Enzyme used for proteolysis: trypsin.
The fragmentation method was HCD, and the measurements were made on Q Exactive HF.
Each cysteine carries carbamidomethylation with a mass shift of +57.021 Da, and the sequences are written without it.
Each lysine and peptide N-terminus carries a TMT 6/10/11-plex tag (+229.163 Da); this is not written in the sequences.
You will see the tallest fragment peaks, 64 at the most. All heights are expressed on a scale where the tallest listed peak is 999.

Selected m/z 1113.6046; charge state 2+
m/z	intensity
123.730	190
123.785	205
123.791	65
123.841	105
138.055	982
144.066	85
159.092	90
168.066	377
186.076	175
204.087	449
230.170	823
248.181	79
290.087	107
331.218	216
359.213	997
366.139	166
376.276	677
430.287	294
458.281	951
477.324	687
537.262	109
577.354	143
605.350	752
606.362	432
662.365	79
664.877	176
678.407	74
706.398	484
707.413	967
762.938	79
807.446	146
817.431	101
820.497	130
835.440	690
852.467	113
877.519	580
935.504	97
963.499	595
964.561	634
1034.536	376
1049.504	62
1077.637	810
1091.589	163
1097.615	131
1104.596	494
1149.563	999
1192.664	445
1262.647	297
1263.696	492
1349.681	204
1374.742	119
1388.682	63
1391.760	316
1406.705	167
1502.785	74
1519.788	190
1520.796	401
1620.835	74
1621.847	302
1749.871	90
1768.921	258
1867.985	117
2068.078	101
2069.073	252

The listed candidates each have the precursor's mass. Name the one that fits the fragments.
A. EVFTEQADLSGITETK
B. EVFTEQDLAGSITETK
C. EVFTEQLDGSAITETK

A

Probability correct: 99%
Explained peaks: tag ion 230.170, a1 331.218, b1 359.213, y1 376.276, a2 430.287, b2 458.281, y2 477.324, a3 577.354, b3 605.350, y3 606.362, a4 678.407, b4 706.398, y4 707.413, a5 807.446, b5-H2O 817.431, y5 820.497, b5 835.440, y6 877.519, a6 935.504, b6 963.499, b7 1034.536, y8 1077.637, precursor-H2O++ 1104.596, b8 1149.563, y9 1192.664, b9 1262.647, y10 1263.696, b10 1349.681, y11-NH3 1374.742, b11-H2O 1388.682, y11 1391.760, b11 1406.705, b12 1519.788, y12 1520.796, b13 1620.835, y13 1621.847, b14 1749.871, y14 1768.921, y15 1867.985